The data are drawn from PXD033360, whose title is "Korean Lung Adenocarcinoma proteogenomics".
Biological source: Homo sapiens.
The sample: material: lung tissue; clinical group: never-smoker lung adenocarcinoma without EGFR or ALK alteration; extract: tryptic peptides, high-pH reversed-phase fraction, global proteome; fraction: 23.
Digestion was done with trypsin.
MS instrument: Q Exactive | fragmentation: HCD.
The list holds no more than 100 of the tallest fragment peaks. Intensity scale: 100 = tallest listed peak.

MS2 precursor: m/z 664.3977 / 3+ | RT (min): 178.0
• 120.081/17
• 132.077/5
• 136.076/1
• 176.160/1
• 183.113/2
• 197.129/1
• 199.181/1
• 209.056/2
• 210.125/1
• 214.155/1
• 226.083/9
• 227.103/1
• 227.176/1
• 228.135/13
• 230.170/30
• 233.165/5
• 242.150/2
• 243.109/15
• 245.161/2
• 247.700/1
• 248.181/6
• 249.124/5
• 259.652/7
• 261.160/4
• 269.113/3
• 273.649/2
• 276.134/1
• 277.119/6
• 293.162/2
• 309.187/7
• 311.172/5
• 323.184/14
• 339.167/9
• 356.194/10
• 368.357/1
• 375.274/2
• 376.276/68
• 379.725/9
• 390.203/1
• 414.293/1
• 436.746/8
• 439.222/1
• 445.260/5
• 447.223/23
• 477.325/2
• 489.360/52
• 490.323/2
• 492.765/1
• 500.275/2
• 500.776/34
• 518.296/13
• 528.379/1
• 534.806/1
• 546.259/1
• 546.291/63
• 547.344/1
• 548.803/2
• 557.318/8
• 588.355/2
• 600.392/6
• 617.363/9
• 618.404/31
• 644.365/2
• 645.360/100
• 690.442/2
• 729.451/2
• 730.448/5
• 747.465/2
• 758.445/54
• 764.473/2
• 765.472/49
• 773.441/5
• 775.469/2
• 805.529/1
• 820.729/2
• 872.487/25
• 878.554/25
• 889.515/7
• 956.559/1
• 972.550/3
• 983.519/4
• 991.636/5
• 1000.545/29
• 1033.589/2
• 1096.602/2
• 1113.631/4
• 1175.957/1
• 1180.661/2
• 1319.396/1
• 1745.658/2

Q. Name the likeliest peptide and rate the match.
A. [+229.1629]-GC[+57.0215]VVLNQLLFELK[+229.1629] (0.99)

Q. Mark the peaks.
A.
120.081,immonium F
199.181,int(LL-CO)
214.155,int(QL-CO)
227.176,int(LL)
228.135,int(LN)
230.170,whole tag
233.165,int(LF-CO)
242.150,int(QL)
243.109,int(NQ)
249.124,int(FE-CO)
261.160,int(LF)
277.119,int(FE)
356.194,int(LNQ)
376.276,y1
390.203,int(LFE)
447.223,b2
489.360,y2
518.296,a3
546.291,b3
600.392,y3-H2O
617.363,a4
618.404,y3
645.360,b4
730.448,a5
747.465,y4-H2O
758.445,b5
764.473,y11-NH3++
765.472,y4
872.487,b6
878.554,y5
972.550,a7
983.519,b7-NH3
991.636,y6
1000.545,b7
1096.602,b8-NH3
1113.631,b8

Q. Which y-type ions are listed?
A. y1, y2, y3, y4, y5 and y6.

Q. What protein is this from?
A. Mitochondrial protein C2orf69 (C2orf69, Q8N8R5), residues 266 to 278.

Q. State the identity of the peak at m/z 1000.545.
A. At m/z 1000.545 the ion is b7, which denotes the first 7 residues (GCVVLNQ), charge 1+.